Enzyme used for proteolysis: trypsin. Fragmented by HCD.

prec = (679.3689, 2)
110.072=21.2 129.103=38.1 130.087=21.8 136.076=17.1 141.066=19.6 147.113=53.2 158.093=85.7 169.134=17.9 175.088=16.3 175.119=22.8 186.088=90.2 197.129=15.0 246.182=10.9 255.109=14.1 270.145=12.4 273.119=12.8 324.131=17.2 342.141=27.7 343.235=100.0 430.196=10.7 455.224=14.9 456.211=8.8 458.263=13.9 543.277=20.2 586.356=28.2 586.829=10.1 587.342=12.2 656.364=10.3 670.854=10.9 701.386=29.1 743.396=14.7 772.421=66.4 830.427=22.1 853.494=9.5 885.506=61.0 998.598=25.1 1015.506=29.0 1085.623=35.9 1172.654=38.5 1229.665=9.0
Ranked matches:
#1 NASSLLADKDPVK (0.99)
Modifications: none; Monoisotopic mass: 1356.7249 Da; Mass error: -1.2 ppm
Explained peaks: y1-H2O = 129.103; y1-NH3 = 130.087; y1 = 147.113; a2 = 158.093; PV-CO internal = 169.134; b2 = 186.088; PV internal = 197.129; y2 = 246.182; b3-H2O = 255.109; b3 = 273.119; b4-H2O = 342.141; y3 = 343.235; ADKD internal = 430.196; b5-H2O = 455.224; b5-NH3 = 456.211; y4 = 458.263; y5 = 586.356; y11++ = 586.829; p-NH3++ = 670.854; y6 = 701.386; y7 = 772.421; y8 = 885.506; y9 = 998.598; b10 = 1015.506; y10 = 1085.623; y11 = 1172.654